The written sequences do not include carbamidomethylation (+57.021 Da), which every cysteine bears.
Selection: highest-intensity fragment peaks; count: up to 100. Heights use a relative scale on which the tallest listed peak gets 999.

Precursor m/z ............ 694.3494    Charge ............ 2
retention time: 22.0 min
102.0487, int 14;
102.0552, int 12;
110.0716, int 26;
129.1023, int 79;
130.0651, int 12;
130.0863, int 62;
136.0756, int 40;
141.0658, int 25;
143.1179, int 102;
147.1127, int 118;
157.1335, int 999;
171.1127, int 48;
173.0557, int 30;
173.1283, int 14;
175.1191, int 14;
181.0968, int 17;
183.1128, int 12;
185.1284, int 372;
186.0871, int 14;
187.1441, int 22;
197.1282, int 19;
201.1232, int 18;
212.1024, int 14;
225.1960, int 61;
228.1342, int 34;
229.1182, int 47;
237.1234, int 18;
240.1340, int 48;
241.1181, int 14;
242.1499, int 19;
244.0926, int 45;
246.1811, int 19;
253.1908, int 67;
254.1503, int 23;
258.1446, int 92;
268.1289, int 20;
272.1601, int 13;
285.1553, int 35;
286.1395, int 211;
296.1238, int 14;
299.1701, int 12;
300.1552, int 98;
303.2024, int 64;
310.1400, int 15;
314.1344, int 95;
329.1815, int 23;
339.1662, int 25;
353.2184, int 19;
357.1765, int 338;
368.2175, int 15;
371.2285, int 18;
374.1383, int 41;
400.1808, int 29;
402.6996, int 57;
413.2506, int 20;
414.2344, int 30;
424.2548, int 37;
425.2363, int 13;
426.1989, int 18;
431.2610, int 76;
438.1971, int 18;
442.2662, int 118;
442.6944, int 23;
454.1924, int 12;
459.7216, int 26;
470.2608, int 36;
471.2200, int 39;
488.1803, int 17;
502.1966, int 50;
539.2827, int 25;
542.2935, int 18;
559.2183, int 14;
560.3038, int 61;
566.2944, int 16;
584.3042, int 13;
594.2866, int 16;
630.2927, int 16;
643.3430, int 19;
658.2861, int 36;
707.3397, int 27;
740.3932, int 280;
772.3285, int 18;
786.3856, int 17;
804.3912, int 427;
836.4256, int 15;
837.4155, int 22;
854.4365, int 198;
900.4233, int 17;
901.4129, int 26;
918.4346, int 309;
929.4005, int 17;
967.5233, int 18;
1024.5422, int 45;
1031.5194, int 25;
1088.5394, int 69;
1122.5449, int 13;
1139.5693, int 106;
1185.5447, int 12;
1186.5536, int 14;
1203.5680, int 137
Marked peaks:
ion	m/z
E immonium	102.0552
y1-H2O	129.1023
y1-NH3	130.0863
internal GI-CO	143.1179
y1	147.1127
a2	157.1335
internal GI	171.1127
internal DG	173.0557
b2	185.1284
internal QG	186.0871
internal ID-CO	201.1232
internal NP	212.1024
internal IN	228.1342
internal ID	229.1182
y2	246.1811
a3	272.1601
internal GIN	285.1553
internal IDG	286.1395
b3	300.1552
y3	303.2024
a4	329.1815
b4-H2O	339.1662
b4	357.1765
internal PM[+15.9949]E	374.1383
internal DGIN	400.1808
y7(2+)	402.6996
y4-H2O	413.2506
y4-NH3	414.2344
y4	431.2610
a5	442.2662
y8(2+)	459.7216
b5	470.2608
internal NPM[+15.9949]E	488.1803
internal PM[+15.9949]EQ	502.1966
y5-H2O	542.2935
internal PM[+15.9949]EQG	559.2183
y5	560.3038
b6-H2O	566.2944
b6	584.3042
y6-CH4SO	643.3430
internal PM[+15.9949]EQGV	658.2861
y6	707.3397
y7-CH4SO	740.3932
y7-H2O	786.3856
y7	804.3912
y8-CH4SO	854.4365
y8-H2O	900.4233
y8-NH3	901.4129
y8	918.4346
y9-CH4SO	967.5233
y10-CH4SO	1024.5422
y9	1031.5194
y10	1088.5394
y11-CH4SO	1139.5693
y11	1203.5680
Assignment: AIDGINPM[+15.9949]EQGVK
P(correct): 0.99
PTMs: oxidation on M8
Elemental formula: C58H98N16O21S
Intensity explained: 82%
Bonds covered: 11 of 12
Protein match: Dihydroorotase (COPRO5265_0356, B5Y7H5)
Position in protein: 91-103
Protein's organism: Coprothermobacter proteolyticus
Precursor neutral mass: 1386.684 Da

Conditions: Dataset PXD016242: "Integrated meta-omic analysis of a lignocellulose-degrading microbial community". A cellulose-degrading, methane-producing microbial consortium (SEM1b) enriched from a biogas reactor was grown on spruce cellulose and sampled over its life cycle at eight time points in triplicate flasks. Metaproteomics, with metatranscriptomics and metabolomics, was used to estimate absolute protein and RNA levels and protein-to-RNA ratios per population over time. Cleavage enzyme: trypsin. Fragmentation: HCD; instrument: Q Exactive.